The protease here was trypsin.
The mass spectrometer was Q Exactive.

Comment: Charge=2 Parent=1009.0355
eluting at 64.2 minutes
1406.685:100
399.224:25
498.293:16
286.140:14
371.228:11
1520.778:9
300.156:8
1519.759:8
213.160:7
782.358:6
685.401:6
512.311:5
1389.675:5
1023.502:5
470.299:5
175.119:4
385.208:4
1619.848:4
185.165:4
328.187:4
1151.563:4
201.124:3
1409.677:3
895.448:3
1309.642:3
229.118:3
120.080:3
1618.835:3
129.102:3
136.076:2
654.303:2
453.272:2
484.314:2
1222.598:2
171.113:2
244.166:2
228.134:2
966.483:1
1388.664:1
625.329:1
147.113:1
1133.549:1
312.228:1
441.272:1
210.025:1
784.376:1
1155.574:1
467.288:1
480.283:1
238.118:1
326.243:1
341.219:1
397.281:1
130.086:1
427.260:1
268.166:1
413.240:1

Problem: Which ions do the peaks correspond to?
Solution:
* 175.119 = y1 +R
* 654.303 = y6
* 782.358 = y8 +GA
* 895.448 = y9 +I
* 966.483 = y10 +A
* 1023.502 = y11 +G
* 1151.563 = y12 +Q
* 1222.598 = y13 +A
* 1309.642 = y14 +S
* 1406.685 = y15 +P
* 1519.759 = y16 +I
* 1618.835 = y17 +V
* 171.113 = b2 +VA
* 286.140 = b3 +D
* 399.224 = b4 +I
* 498.293 = b5 +V
* 1388.664 = y15-H2O
* 480.283 = b5-H2O
* 371.228 = a4
* 470.299 = a5
* 185.165 = internal-IV-CO
* 201.124 = internal-DI-CO
* 213.160 = internal-IV
* 229.118 = internal-DI
* 300.156 = internal-ADI
* 326.243 = internal-IVI
* 328.187 = internal-DIV
* 441.272 = internal-DIVI
* 136.076 = Imm-Y
* 1619.848 = y17 13C

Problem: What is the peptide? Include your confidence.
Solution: VADIVIPSAQGAIGAGGMAYR
Posterior probability: 99%

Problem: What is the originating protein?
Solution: Tungsten-containing formylmethanofuran dehydrogenase 2 subunit B (MELA_02744, A0A564ZNV5), residues 384 to 404.